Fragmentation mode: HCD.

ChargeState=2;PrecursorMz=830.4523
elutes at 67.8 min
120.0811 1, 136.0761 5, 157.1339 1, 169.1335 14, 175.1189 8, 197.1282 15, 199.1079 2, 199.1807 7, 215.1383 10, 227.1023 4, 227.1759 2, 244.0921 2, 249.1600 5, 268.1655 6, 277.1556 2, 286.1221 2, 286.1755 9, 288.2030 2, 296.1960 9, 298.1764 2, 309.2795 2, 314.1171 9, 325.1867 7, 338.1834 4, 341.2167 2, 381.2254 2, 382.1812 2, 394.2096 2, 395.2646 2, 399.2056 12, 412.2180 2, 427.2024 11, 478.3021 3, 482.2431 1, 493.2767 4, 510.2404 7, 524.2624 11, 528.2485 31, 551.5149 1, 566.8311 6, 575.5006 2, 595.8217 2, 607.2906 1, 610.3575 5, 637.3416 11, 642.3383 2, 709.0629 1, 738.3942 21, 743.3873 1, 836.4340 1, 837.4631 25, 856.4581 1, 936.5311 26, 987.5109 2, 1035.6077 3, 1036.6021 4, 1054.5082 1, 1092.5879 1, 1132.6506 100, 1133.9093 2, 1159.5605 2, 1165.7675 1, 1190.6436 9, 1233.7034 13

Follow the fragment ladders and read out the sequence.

The precursor ion at m/z 830.4523 carries charge 2+, so its neutral mass is 1658.890 Da.

y series, C-terminal residue first, counted from water plus a proton (19.018):
y1 175.1189: +156.1011 = R
y2 338.1834: +163.0645 = Y
y3 524.2624: +186.0790 = W
y4 637.3416: +113.0792 = L/I
y5 738.3942: +101.0526 = T
y6 837.4631: +99.0689 = V
y7 936.5311: +99.0680 = V
y8 1035.6077: +99.0766 = V
y9 1132.6506: +97.0429 = P
y10 1233.7034: +101.0528 = T
The last y ion falls 426.19 short of MH+, which corresponds to residues left unassigned

b series, read from the N-terminus, beginning at a proton (1.007):
b? 314.1171: +313.1098 = residues left unassigned
b? 427.2024: +113.0853 = L/I
b? 528.2485: +101.0461 = T

That gives {313.1098}LTPVVVTLWYR; these steps do not settle the rest. Read L as L or I.

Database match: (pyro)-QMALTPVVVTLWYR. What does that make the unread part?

(pyro)-QMA accounts for the 313.1098 gap (calc. 313.110).
Total: 1658.885 Da calculated, 1658.890 Da from the precursor.

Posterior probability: 0.99
Peak identities: 136.0761 = imm. Y, 169.1335 = int(PV-CO), 175.1189 = y1, 197.1282 = int(PV), 199.1079 = int(TP), 215.1383 = int(LT), 268.1655 = int(ALT-H2O), 286.1221 = a3, 286.1755 = int(ALT), 296.1960 = int(PVV), 298.1764 = int(TPV), 314.1171 = b3, 338.1834 = y2, 395.2646 = int(PVVV), 399.2056 = a4, 427.2024 = b4, 510.2404 = b5-H2O, 524.2624 = y3, 528.2485 = b5, 566.8311 = y9^2, 607.2906 = b6-H2O, 637.3416 = y4, 738.3942 = y5, 837.4631 = y6, 936.5311 = y7, 1035.6077 = y8, 1036.6021 = y8 13C, 1132.6506 = y9, 1233.7034 = y10